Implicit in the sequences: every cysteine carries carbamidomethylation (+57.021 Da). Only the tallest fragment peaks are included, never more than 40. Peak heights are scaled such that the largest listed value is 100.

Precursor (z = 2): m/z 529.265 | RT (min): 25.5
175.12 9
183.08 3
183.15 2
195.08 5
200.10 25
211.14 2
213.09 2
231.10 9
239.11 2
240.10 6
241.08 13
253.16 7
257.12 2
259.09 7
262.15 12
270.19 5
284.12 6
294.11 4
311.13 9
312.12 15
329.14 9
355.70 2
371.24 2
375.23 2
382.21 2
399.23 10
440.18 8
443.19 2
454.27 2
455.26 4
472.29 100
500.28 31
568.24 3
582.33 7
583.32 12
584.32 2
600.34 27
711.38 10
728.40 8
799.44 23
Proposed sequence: EEAQQPLSR
P(correct): 0.99
Elemental formula: C43H72N14O17
Calculated mass: 1056.5200 Da
Intensity explained: 75%
Source protein: Docking protein 6 (DOK6, Q6PKX4)
Residues: 309-317
Neutral mass: 1056.515 Da
Stretches of unproven order: none
Assigned peaks:
175.12,y1
262.15,y2
375.23,y3
472.29,y4
600.34,y5
728.40,y6
799.44,y7
259.09,b2
454.27,y4-H2O
455.26,y4-NH3
582.33,y5-H2O
711.38,y6-NH3
355.70,y6-H2O^2
241.08,b2-H2O
312.12,b3-H2O
440.18,b4-H2O
568.24,b5-H2O
231.10,a2
183.15,int. PL-CO
200.10,int. AQ
211.14,int. PL
257.12,int. QQ
311.13,int. EAQ-H2O
329.14,int. EAQ

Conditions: Origin (species): Homo sapiens. Dissociation method: HCD.